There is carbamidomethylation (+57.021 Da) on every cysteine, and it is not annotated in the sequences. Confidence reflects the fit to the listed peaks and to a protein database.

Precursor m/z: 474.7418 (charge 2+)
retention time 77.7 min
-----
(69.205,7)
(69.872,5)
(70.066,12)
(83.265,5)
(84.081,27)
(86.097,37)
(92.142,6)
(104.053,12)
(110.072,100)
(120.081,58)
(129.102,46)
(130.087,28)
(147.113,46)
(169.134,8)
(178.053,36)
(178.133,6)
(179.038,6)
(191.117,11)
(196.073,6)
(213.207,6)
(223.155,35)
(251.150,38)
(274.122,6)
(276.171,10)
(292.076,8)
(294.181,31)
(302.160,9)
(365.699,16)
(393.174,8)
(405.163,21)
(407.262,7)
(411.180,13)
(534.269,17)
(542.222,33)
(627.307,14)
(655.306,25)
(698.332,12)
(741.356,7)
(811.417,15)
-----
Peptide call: HLCMLFK (very high)
PTMs: only the fixed ones | Elemental formula: C43H69N11O9S2 | Monoisotopic mass: 947.4721 Da | Cleavages seen: 6 of 6 | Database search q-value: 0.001 | Residues whose order the peaks leave open: none
Peak labels:
ion	m/z
K-NH3 immonium	84.081
L/I immonium	86.097
M immonium	104.053
H immonium	110.072
F immonium	120.081
y1-H2O+	129.102
y1-NH3+	130.087
y1+	147.113
a2+	223.155
b2+	251.150
LC internal	274.122
y2-H2O+	276.171
CM internal	292.076
y2+	294.181
b3-H2O+	393.174
LCM internal	405.163
y3+	407.262
b3+	411.180
b4+	542.222
a5+	627.307
b5+	655.306
y5+	698.332
y6+	811.417

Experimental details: The study covers Leishmania tarentolae and Trypanosoma cruzi cruzi. Protease used: trypsin. Run on Q Exactive.